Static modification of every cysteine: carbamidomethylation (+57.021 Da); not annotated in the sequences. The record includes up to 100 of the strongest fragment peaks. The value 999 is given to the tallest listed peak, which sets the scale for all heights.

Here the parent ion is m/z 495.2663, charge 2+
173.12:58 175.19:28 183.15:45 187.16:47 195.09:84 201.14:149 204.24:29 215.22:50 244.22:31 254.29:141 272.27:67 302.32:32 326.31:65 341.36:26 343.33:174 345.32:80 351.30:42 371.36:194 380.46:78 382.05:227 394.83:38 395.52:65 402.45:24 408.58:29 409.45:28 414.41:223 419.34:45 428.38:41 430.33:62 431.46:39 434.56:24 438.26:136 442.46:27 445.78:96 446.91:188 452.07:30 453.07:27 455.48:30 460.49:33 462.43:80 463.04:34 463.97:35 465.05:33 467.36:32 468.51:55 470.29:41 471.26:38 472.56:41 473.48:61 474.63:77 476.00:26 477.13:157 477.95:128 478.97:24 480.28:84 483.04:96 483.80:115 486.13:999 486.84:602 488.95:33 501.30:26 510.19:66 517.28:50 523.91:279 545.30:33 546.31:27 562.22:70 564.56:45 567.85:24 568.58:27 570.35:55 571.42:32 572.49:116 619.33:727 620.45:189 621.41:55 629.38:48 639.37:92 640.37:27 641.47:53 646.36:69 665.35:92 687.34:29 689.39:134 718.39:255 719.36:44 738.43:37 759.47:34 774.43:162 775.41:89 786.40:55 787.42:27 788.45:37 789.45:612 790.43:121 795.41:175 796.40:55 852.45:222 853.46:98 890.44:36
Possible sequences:
1) VTAVGDSGVGK	confident, 99%
Modified residues: none; Molecular formula: C41H72N12O16; Calculated monoisotopic mass: 988.5189 Da; Mass error: -0.9 ppm; Share of listed intensity explained: 39%; Cleavages seen: 7 of 10; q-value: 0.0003; Measured neutral mass: 988.518 Da; Residues whose order the peaks leave open: D6-G8, G10-K11
Peak identities: 204.24 = y2, 562.22 = y6, 619.33 = y7, 718.39 = y8, 789.45 = y9, 890.44 = y10, 445.78 = y10²⁺, 201.14 = b2, 272.27 = b3, 371.36 = b4, 687.34 = b8, 786.40 = b9, 187.16 = y2-NH3, 545.30 = y6-NH3, 183.15 = b2-H2O, 173.12 = a2, 244.22 = a3, 486.13 = p-H2O²⁺, 620.45 = y7 iso1, 719.36 = y8 iso1, 787.42 = b9 iso1, 790.43 = y9 iso1

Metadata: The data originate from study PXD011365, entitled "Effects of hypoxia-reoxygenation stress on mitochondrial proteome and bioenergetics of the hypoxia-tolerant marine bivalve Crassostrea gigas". The sample was prepared from Magallana gigas. Recorded for this sample: material: gill mitochondria; extract: phosphoprotein-enriched mitochondrial proteins. The proteins had been digested by trypsin. Fragment m/z values are accurate only to about 0.5.